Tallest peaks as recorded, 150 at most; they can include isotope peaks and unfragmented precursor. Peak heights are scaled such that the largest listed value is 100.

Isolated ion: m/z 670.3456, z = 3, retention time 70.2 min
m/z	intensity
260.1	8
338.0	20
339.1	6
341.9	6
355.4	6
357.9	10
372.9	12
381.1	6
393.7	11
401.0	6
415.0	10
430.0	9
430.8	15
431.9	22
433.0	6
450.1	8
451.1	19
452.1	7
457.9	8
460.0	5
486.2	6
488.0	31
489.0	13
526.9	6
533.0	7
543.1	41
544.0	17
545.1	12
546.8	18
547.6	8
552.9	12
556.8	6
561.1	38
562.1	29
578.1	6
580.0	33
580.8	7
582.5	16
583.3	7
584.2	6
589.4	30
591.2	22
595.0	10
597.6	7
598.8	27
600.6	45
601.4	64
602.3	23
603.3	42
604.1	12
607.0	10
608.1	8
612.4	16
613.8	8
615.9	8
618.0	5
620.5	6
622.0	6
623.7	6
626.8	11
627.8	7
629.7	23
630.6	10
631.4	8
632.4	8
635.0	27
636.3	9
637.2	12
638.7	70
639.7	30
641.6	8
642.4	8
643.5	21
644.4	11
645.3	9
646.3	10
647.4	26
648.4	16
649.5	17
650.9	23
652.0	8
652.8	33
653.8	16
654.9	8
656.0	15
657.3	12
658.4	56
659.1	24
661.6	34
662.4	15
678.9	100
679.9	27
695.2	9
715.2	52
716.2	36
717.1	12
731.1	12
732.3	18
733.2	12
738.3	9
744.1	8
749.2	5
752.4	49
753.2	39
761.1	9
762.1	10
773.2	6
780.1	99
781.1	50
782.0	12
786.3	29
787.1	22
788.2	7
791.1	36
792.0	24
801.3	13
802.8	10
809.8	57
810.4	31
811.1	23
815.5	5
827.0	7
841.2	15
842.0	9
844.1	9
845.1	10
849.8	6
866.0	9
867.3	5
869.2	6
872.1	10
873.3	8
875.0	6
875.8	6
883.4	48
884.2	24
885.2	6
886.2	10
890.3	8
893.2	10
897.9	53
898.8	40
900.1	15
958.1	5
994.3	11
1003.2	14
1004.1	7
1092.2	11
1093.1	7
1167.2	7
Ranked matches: {"ENFDFRPGM(+15.99)IAINLDLK": 0.65, "ENFDFRP(+15.99)GMIAINLDLK": 0.30}
Precursor neutral mass: 2008.015 Da
Ion assignments for the leading candidate: 260.1: y2, 357.9: y3-NH3 or y6++, 372.9: b3-H2O, 450.1: y8++, 488.0: y4, 489.0: y4 13C, 589.4: y15+++, 600.6: y11++, 612.4: b10++, 635.0: b5-H2O, 678.9: y12++, 715.2: y6, 752.4: y13++, 761.1: b13++, 786.3: y7, 809.8: y14++, 883.4: y15++

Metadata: The digestion used trypsin. Precursors were fragmented using CID. The fragment scans are low resolution (about ±0.5 m/z).